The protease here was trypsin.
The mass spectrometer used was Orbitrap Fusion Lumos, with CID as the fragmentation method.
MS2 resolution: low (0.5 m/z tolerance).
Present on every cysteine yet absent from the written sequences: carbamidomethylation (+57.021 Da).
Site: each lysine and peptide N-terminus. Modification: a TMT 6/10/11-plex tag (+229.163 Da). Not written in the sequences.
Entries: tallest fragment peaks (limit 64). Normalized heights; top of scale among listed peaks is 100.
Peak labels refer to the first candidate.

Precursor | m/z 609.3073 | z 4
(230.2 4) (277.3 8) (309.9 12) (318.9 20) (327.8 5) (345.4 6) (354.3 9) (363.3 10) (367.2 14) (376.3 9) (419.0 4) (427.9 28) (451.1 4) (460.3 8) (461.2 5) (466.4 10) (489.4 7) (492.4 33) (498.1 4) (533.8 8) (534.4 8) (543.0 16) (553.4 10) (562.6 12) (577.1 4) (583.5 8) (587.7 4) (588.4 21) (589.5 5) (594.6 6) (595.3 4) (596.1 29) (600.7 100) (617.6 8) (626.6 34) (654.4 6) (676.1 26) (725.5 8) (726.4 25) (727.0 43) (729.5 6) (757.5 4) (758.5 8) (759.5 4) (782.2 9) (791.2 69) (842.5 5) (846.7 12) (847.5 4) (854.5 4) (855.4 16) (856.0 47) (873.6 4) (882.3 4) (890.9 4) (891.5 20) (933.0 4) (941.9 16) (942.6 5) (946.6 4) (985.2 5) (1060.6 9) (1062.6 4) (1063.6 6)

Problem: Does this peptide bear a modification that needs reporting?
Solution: No modifications to list.

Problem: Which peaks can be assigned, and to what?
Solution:
b3++: 277.3
b4++: 327.8
b5++: 363.3
b1: 367.2
b6++: 427.9
b2: 466.4
b7++: 492.4
b8++: 543.0
b3: 553.4
y8++: 562.6
b9-H2O++: 583.5
y9++: 626.6
b4: 654.4
y10++: 676.1
b5: 725.5
y11++: 726.4
y12++: 791.2
y6-H2O: 847.5
b6: 854.5
y13++: 855.4
y14++: 890.9
y15++: 941.9
y16++: 985.2

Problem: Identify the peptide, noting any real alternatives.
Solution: HVSTAEETVQEEEREIYR
Assignment confidence: very strong

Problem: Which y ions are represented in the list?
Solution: y8, y9, y10, y11, y12, y13, y14, y15 and y16.

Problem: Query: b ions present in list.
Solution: b1, b2, b3, b4, b5, b6, b7 and b8.

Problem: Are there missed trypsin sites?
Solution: 1 found, after R14.

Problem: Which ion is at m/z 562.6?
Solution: m/z 562.6 represents y8++, namely the last 8 residues (EEEREIYR), charge 2+.